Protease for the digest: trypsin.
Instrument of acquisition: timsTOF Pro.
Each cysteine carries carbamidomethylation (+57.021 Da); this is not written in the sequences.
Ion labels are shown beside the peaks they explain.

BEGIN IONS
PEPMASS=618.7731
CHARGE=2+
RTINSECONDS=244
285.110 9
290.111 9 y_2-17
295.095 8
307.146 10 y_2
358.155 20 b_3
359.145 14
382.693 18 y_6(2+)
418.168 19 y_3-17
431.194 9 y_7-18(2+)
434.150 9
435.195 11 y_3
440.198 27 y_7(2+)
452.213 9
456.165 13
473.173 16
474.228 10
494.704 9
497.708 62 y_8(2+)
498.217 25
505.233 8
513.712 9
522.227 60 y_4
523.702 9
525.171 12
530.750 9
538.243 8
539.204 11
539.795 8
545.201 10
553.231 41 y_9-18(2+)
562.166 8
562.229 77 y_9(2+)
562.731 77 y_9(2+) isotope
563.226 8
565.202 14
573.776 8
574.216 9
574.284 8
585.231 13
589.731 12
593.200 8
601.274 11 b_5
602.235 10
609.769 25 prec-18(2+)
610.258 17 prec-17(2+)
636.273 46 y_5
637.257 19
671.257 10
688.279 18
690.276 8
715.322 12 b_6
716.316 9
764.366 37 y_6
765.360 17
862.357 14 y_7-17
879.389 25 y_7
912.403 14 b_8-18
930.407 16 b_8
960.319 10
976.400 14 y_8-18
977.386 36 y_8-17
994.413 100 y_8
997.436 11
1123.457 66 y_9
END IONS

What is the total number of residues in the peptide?
10 amino acid residues.

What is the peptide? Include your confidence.
  IEDDKNSQCK, probability 99%

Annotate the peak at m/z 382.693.
It is y_6(2+) at m/z 382.693: the last 6 residues (KNSQCK), charge 2+.

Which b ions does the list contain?
b3, b5, b6 and b8.